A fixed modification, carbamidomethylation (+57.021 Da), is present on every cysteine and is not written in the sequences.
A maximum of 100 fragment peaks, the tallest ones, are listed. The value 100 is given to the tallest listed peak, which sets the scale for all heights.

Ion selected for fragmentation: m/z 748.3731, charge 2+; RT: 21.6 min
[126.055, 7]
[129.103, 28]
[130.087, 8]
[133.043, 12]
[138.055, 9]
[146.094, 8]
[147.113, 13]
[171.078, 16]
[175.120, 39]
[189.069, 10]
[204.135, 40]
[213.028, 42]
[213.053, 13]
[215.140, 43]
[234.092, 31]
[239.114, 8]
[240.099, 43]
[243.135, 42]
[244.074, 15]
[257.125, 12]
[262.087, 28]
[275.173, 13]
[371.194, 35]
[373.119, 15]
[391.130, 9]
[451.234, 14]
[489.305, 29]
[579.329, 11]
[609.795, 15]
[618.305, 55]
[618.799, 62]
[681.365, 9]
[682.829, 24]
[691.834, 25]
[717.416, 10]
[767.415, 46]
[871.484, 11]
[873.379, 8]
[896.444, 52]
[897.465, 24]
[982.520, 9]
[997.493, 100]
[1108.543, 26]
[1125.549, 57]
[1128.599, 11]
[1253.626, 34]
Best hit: IEQQTESTKFER
Probability correct: 99%
PTMs: none
Formula: C63H102N18O24
Mass error: +0.1 ppm
Share of listed intensity explained: 58%
Cleavages seen: 9 of 11
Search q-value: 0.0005
Source protein: EF-hand domain-containing protein (DPMN_123039, A0A9D4GTP7)
Location: 151-162
Protein's organism: Dreissena polymorpha
Observed mass: 1494.732 Da
Residues whose order the peaks leave open: S7-T8, F10-E11
Fragment ions:
* 175.120 = y1
* 451.234 = y3
* 579.329 = y4
* 767.415 = y6
* 896.444 = y7
* 997.493 = y8
* 1125.549 = y9
* 1253.626 = y10
* 691.834 = y11++
* 243.135 = b2
* 371.194 = b3
* 1108.543 = y9-NH3
* 618.305 = y10-H2O++
* 618.799 = y10-NH3++
* 682.829 = y11-H2O++
* 215.140 = a2
* 257.125 = internal QQ

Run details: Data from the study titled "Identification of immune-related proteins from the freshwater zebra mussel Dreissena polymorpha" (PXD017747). The sample material stems from Dreissena polymorpha. The proteins had been digested by trypsin. MS used: Q Exactive HF.